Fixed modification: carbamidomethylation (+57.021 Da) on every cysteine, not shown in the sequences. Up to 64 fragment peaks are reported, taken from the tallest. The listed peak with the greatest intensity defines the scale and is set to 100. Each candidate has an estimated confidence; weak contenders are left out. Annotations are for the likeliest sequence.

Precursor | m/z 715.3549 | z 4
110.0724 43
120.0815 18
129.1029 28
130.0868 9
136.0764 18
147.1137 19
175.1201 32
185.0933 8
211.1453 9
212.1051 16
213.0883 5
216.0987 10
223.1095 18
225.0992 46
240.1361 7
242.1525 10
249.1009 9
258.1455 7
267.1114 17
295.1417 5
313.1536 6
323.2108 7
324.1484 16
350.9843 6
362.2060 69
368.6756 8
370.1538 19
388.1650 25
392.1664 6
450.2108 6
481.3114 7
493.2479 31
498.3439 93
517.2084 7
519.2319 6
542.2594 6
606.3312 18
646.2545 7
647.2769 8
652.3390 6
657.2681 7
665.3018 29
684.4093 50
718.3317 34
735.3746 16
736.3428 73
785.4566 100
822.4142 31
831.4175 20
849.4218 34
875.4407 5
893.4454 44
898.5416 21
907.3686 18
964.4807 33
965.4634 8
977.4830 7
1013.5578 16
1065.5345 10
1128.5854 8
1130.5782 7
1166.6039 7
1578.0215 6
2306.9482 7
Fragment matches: 147.11 = y1 +K, 362.21 = y3 +SQ, 493.25 = y4 +M, 606.33 = y5 +L, 735.37 = y6 +E, 822.41 = y7 +S, 893.45 = y8 +A, 964.48 = y9 +A, 1065.53 = y10 +T, 129.10 = y1-H2O, 130.09 = y1-NH3, 258.15 = y2-NH3, 875.44 = y8-H2O, 185.09 = b2-H2O, 542.26 = b7-H2O, 216.10 = AGS internal, 313.15 = SPAG internal, 110.07 = immonium H
Possible identities:
  TTAAAGSRHSPAGSQALQTTAASELMSQK | 90%
Bonds covered: 9 of 28; Protein match: NF-X1-type zinc finger protein NFXL1 (NFXL1, Q6ZNB6); Location: 56-84; Species: Homo sapiens; Measured neutral mass: 2857.390 Da; Order not fixed by the main ion series: T1-T19, S27-Q28
Likely co-fragmented peptide: SYHEEFNPPKEPM[Oxidation]KDDITGEPLIR, 4+, precursor 715.35. Ions: 175.12 = y1, 388.17 = b3, 498.34 = y4, 517.21 = b4, 646.25 = b5, 684.41 = y6, 785.46 = y7, 898.54 = y8, 907.37 = b7

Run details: The sample was obtained from Homo sapiens. Dissociation method: HCD.